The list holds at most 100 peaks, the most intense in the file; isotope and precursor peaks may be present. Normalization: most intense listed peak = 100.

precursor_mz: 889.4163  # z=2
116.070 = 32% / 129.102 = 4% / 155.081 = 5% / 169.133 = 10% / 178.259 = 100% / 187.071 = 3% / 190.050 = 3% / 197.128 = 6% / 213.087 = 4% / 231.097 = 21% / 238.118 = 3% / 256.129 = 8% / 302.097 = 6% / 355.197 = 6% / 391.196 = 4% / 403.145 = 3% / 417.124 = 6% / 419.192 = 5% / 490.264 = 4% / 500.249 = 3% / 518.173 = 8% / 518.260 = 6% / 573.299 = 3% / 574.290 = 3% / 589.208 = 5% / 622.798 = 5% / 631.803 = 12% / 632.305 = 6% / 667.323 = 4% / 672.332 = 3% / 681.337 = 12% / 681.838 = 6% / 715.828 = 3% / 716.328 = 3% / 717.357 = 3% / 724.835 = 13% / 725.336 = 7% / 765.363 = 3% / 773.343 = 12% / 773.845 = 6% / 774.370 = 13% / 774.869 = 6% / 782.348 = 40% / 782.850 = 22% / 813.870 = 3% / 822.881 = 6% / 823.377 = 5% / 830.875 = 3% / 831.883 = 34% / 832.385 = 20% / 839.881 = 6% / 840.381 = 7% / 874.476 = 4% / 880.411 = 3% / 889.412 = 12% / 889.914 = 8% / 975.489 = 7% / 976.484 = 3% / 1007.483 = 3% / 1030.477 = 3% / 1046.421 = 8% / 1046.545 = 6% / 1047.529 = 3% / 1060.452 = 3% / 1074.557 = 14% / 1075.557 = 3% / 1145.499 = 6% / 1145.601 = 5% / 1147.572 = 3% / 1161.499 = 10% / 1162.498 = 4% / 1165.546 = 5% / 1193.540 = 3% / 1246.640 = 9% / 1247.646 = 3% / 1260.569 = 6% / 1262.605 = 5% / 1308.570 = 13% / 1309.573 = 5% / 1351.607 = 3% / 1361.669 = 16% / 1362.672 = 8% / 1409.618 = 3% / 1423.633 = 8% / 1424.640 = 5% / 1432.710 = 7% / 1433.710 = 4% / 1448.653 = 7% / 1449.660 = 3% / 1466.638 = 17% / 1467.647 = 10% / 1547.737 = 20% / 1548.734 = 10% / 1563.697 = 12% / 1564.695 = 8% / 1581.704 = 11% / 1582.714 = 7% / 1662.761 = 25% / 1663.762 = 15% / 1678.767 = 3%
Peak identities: 116.07 y1 +P | 231.10 y2 +D | 1060.45 y10 | 1161.50 y11 +T | 1260.57 y12 +V | 1423.63 y13 +Y | 1581.70 y15 +GT | 1678.77 y16 +P | 839.88 y16++ | 197.13 b2 +VP | 355.20 b4 +GT | 518.26 b5 +Y | 874.48 b8 +VTR | 1074.56 b10 +AE | 1145.60 b11 +A | 573.30 b11++ | 1246.64 b12 +T | 1361.67 b13 +D | 681.34 b13++ | 1432.71 b14 +A | 1547.74 b15 +D | 774.37 b15++ | 1662.76 b16 +D | 831.88 b16++ | 213.09 y2-H2O | 1563.70 y15-H2O | 782.35 y15-H2O++ | 830.88 y16-H2O++ | 500.25 b5-H2O | 672.33 b13-H2O++ | 765.36 b15-H2O++ | 822.88 b16-H2O++ | 169.13 a2 | 490.26 a5 | 880.41 p-H2O++ | 889.41 p++ | 155.08 int PG | 187.07 int DA | 238.12 int PGT-H2O | 256.13 int PGT | 302.10 int DAD | 403.15 int TDAD | 417.12 int DADD | 419.19 int PGTY | 681.84 b13++ isotope | 774.87 b15++ isotope | 782.85 y15-H2O++ isotope | 823.38 b16-H2O++ isotope | 832.39 b16++ isotope | 840.38 y16++ isotope | 889.91 p++ isotope | 1075.56 b10 isotope | 1162.50 y11 isotope | 1247.65 b12 isotope | 1362.67 b13 isotope | 1424.64 y13 isotope | 1433.71 b14 isotope | 1548.73 b15 isotope | 1564.70 y15-H2O isotope | 1582.71 y15 isotope | 1663.76 b16 isotope
Best match: VPGTYVTRAEATDADDP
Probability: 0.99
Elemental formula: C75H116N20O30 | Matched intensity: 64% | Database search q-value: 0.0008 | From protein: Cadherin-15 (CDH15, P55291) | Residues: 166-182 | Residues whose order the peaks leave open: G3-T4, A9-E10

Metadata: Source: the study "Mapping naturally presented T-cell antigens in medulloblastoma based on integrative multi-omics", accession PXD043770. The biological material was derived from Homo sapiens. Conditions of this sample: material: brain tumor tissue; clinical group: medulloblastoma; extract: HLA class II immunoprecipitation (Tü39 and L243). Undigested sample; no protease applied. Note that the data were acquired on Orbitrap Fusion Lumos with HCD fragmentation.